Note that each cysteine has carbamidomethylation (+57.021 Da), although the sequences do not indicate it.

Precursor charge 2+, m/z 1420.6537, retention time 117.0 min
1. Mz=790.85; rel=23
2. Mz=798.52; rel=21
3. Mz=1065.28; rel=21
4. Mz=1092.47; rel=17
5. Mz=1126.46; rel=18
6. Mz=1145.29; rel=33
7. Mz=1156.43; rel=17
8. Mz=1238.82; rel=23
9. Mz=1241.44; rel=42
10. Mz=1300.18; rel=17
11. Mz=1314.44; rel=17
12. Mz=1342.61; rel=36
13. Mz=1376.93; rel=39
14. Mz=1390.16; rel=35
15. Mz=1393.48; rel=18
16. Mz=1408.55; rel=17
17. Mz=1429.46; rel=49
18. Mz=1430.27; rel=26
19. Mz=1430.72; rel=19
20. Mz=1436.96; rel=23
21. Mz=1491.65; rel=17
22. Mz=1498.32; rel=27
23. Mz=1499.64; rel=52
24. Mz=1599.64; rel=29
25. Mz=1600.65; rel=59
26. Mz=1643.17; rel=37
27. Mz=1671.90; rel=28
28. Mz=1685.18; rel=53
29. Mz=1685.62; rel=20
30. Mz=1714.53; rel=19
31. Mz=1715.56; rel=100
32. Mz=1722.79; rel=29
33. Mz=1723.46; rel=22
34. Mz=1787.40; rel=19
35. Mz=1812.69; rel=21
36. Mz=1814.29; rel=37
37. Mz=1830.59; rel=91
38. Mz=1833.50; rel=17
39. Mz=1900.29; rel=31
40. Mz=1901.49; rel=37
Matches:
* AGLFYSWWDDGLSGETDDIGSVVTLH (probable)
Formula: C129H182N30O43 | Theoretical neutral mass: 2839.2977 Da | Bond coverage: 7 of 25 | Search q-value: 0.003 | Neutral mass: 2839.293 Da
Annotated peaks:
1. Mz=790.85; rel=23; ann=unassigned
2. Mz=798.52; rel=21; ann=unassigned
3. Mz=1065.28; rel=21; ann=unassigned
4. Mz=1092.47; rel=17; ann=y20-H2O 2+
5. Mz=1126.46; rel=18; ann=b9
6. Mz=1145.29; rel=33; ann=y21 2+
7. Mz=1156.43; rel=17; ann=y11
8. Mz=1238.82; rel=23; ann=unassigned
9. Mz=1241.44; rel=42; ann=b10
10. Mz=1300.18; rel=17; ann=y23 2+
11. Mz=1314.44; rel=17; ann=unassigned
12. Mz=1342.61; rel=36; ann=y13
13. Mz=1376.93; rel=39; ann=unassigned
14. Mz=1390.16; rel=35; ann=unassigned
15. Mz=1393.48; rel=18; ann=b12-H2O
16. Mz=1408.55; rel=17; ann=unassigned
17. Mz=1429.46; rel=49; ann=y14
18. Mz=1430.27; rel=26; ann=y14 isotope
19. Mz=1430.72; rel=19; ann=unassigned
20. Mz=1436.96; rel=23; ann=unassigned
21. Mz=1491.65; rel=17; ann=unassigned
22. Mz=1498.32; rel=27; ann=b13
23. Mz=1499.64; rel=52; ann=unassigned
24. Mz=1599.64; rel=29; ann=y16
25. Mz=1600.65; rel=59; ann=unassigned
26. Mz=1643.17; rel=37; ann=unassigned
27. Mz=1671.90; rel=28; ann=unassigned
28. Mz=1685.18; rel=53; ann=unassigned
29. Mz=1685.62; rel=20; ann=unassigned
30. Mz=1714.53; rel=19; ann=y17
31. Mz=1715.56; rel=100; ann=unassigned
32. Mz=1722.79; rel=29; ann=unassigned
33. Mz=1723.46; rel=22; ann=unassigned
34. Mz=1787.40; rel=19; ann=unassigned
35. Mz=1812.69; rel=21; ann=unassigned
36. Mz=1814.29; rel=37; ann=unassigned
37. Mz=1830.59; rel=91; ann=unassigned
38. Mz=1833.50; rel=17; ann=unassigned
39. Mz=1900.29; rel=31; ann=unassigned
40. Mz=1901.49; rel=37; ann=unassigned

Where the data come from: The sample was taken from Rhizobium cf. leguminosarum. Recorded for this sample: material: whole cell lysate; treatment: sulfoquinovose. Digestion enzyme: trypsin. Fragmentation by CID; spectra measured on LTQ Orbitrap Elite. Fragment tolerance: 0.5 m/z.